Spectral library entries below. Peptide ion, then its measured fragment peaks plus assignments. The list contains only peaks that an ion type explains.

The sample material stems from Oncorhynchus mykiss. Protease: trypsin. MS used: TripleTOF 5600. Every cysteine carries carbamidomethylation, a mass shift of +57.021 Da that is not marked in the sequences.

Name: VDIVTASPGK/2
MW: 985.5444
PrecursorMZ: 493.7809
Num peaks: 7
215.104 71 b2
301.187 68 y3
310.176 43 b3-H2O
388.227 43 y4
560.302 100 y6
772.465 100 y8
887.496 43 y9
Match confidence: firm

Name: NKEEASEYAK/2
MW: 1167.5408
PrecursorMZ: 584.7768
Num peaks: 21
218.149 12 y2
226.116 20 b2-NH3
243.148 12 b2
354.171 10 b3-H2O
372.186 20 b3
381.210 14 y3
527.756 13 y9^2
575.770 12 p-H2O^2
576.270 24 p-NH3^2
597.285 10 y5
668.328 27 y6
770.325 10 b7-H2O
779.367 7 y7-H2O
788.342 7 b7
797.375 80 y7
908.399 22 y8-H2O
926.414 100 y8
951.388 10 b8
1004.451 3 b9-H2O
1005.430 3 b9-NH3
1022.461 3 b9
Match confidence: firm